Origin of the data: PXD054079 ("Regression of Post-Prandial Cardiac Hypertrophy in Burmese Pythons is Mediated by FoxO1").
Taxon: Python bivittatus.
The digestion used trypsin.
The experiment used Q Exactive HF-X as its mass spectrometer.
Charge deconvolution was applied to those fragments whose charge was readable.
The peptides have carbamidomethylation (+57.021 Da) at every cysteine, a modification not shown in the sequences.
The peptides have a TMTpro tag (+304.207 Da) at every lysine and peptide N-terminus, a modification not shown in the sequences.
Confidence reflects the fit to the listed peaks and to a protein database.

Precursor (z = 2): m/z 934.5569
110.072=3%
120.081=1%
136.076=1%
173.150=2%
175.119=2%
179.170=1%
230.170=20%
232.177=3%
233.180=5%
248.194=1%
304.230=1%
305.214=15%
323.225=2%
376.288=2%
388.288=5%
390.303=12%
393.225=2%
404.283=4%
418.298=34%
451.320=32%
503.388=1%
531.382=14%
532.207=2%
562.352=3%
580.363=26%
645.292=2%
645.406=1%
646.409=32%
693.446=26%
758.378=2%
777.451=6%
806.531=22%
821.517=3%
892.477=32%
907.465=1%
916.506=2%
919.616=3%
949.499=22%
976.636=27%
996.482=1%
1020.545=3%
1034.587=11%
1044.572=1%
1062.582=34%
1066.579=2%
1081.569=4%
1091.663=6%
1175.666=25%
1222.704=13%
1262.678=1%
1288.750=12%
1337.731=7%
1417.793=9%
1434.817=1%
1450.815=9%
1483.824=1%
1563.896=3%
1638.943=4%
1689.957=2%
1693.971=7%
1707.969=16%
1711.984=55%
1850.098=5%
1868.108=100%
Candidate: LLDMDGIIIEK
Probability: 99%
Modified residues: only the fixed ones
Calculated monoisotopic mass: 1867.0986 Da
Mass error: +0.4 ppm
Explained intensity: 76%
Backbone bonds with an ion: 10 of 10
Protein: Eukaryotic translation initiation factor 3 subunit A (EIF3A, A0A9F2Q4L5)
Position in protein: 341-351
Measured neutral mass: 1867.099 Da
Interpreted peaks: cleaved tag = 305.214, a1 = 390.303, b1 = 418.298, y1 = 451.320, a2 = 503.388, b2 = 531.382, y2-H2O = 562.352, y2 = 580.363, b3 = 646.409, y3 = 693.446, b4 = 777.451, y4 = 806.531, b5 = 892.477, y5 = 919.616, b6 = 949.499, y6 = 976.636, a7 = 1034.587, b7-H2O = 1044.572, b7 = 1062.582, y7 = 1091.663, b8 = 1175.666, y8 = 1222.704, b9 = 1288.750, y9 = 1337.731, b10 = 1417.793, y10 = 1450.815, prec = 1868.108